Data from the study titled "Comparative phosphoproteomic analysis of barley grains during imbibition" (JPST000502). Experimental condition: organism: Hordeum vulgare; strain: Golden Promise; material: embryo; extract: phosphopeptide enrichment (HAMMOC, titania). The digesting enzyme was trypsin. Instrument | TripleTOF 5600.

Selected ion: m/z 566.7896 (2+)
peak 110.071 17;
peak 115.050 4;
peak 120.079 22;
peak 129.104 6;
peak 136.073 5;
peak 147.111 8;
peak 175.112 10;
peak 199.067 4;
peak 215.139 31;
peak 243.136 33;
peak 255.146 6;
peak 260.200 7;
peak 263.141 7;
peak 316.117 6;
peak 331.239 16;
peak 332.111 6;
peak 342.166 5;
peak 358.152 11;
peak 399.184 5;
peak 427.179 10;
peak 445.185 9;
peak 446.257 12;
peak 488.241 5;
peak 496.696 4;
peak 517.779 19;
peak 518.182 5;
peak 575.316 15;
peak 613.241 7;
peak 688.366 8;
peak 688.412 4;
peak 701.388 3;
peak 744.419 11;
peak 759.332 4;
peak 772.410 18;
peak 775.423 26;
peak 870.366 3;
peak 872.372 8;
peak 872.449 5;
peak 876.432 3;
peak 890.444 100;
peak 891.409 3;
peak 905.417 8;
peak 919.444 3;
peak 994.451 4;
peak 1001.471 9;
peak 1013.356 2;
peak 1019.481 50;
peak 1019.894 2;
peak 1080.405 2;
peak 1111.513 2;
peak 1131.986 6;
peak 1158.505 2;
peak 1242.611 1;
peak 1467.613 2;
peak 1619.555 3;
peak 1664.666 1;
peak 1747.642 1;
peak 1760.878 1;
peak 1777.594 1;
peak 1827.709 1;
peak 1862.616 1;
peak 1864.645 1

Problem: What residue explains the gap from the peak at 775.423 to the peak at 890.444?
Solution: Difference 115.021, in line with aspartate (D) (residue mass 115.027).

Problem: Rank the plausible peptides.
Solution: IEDSIEDAIK [firm, 99%]

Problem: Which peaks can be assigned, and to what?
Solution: y1 = 147.111 | y2 = 260.200 | y3 = 331.239 | y4 = 446.257 | y7 = 775.423 | y8 = 890.444 | y9 = 1019.481 | b2 = 243.136 | b4 = 445.185 | y8-H2O = 872.449 | y9-H2O = 1001.471 | b4-H2O = 427.179 | a2 = 215.139

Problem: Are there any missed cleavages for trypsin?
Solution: No missed cleavages.

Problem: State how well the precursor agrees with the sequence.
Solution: Expected m/z 566.7902; deviation -1.1 ppm.